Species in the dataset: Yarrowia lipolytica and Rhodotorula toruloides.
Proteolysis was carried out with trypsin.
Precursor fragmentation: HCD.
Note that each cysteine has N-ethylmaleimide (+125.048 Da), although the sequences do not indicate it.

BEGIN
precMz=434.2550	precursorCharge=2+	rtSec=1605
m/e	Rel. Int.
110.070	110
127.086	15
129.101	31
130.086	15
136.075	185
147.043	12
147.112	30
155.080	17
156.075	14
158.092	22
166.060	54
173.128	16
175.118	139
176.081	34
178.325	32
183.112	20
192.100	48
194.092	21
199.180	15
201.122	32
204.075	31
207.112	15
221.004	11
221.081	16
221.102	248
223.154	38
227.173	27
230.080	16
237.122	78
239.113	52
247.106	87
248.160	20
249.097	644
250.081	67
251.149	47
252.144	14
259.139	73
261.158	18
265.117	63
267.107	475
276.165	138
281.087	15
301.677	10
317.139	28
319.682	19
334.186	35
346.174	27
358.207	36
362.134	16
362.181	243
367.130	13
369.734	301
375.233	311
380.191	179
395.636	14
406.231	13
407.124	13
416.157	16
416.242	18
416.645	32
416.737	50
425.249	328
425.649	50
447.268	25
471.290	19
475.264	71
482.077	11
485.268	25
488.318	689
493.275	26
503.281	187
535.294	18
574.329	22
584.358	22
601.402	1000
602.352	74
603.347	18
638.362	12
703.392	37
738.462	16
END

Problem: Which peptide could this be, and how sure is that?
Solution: {"EHLLVTR": "99%"}

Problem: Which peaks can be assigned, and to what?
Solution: 110.07 = imm H, 158.09 = y(1)-NH3, 173.13 = int(VT-CO), 175.12 = y(1), 183.11 = int(VT-H2O), 199.18 = int(LL-CO), 201.12 = int(VT), 223.15 = int(HL-CO), 227.17 = int(LL), 239.11 = a(2), 249.10 = b(2)-H2O, 251.15 = int(HL), 259.14 = y(2)-NH3, 267.11 = b(2), 276.17 = y(2), 358.21 = y(3)-NH3, 362.18 = b(3)-H2O, 369.73 = y(6)++, 375.23 = y(3), 380.19 = b(3), 425.25 = precursor-H2O++, 471.29 = y(4)-NH3, 475.26 = b(4)-H2O, 488.32 = y(4), 493.28 = b(4), 574.33 = b(5)-H2O, 601.40 = y(5), 738.46 = y(6)

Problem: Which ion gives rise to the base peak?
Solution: m/z 601.402 = y(5); the last 5 residues (LLVTR), charge 1+.

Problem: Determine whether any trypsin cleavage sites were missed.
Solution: Zero missed sites.